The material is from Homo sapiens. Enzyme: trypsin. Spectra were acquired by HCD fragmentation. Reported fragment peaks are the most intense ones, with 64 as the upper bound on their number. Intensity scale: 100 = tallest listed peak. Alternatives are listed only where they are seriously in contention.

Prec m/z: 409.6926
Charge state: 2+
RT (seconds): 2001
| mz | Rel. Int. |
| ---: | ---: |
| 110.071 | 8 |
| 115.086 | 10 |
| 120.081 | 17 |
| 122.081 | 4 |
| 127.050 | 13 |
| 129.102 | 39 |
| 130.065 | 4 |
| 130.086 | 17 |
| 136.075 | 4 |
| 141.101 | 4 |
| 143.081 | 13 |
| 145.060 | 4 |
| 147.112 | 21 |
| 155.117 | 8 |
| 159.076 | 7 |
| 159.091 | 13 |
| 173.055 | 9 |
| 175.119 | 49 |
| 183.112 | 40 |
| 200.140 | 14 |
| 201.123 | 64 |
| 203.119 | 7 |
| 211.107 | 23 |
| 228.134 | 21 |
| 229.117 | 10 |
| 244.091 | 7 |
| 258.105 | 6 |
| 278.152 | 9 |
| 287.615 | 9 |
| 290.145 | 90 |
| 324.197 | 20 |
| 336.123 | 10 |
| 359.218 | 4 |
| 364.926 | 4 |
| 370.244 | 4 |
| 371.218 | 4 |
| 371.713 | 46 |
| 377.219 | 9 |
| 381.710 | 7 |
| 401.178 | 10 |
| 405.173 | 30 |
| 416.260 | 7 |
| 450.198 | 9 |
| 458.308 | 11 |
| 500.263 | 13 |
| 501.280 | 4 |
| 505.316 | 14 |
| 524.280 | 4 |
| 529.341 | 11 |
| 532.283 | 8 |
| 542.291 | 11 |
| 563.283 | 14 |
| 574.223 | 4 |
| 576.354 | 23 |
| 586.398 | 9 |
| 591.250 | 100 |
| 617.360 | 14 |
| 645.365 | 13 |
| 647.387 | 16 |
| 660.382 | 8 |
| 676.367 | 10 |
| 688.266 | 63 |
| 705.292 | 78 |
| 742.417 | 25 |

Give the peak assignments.
591.25,y4
290.15,y2
705.29,y5
688.27,y5-NH3
175.12,y1
405.17,y3
211.11,b2-NH3
228.13,b2
200.14,a2
159.09,imm. W
401.18,precursor-NH3^2
287.62,y4-NH3^2
574.22,y4-NH3

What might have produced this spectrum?
LNWDDR (99%)

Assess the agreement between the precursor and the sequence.
Since the calculated m/z is 409.6932, the error works out to -1.5 ppm.

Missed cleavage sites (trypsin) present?
Zero.